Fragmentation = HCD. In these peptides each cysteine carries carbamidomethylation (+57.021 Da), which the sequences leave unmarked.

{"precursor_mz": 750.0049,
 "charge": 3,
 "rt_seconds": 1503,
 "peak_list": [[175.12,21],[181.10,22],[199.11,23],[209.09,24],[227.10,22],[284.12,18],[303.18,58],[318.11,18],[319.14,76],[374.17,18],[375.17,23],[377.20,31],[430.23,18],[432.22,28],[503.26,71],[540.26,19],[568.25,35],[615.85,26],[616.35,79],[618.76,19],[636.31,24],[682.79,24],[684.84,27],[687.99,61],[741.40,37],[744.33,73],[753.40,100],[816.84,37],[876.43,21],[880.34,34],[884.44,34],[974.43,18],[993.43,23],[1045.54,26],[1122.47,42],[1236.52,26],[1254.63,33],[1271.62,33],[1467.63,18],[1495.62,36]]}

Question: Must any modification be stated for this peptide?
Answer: No.

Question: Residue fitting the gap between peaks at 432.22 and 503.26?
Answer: Peak-to-peak difference 71.04; matches alanine (A), residue mass 71.04.

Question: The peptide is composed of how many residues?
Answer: Number of residues: 19.

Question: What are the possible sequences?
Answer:
#1 ADSYDRGDLENQMHIAEQR (99%)

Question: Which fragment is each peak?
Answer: {"y1": 175.12, "y2": 303.18, "y6^2": 377.20, "y3": 432.22, "y4": 503.26, "y5": 616.35, "b11^2": 618.76, "b12^2": 682.79, "y11^2": 684.84, "y17^3": 687.99, "p-NH3^3": 744.33, "y6": 753.40, "b14^2": 816.84, "b8": 880.34, "y7": 884.44, "b9": 993.43, "b10": 1122.47, "b11": 1236.52, "b13": 1495.62}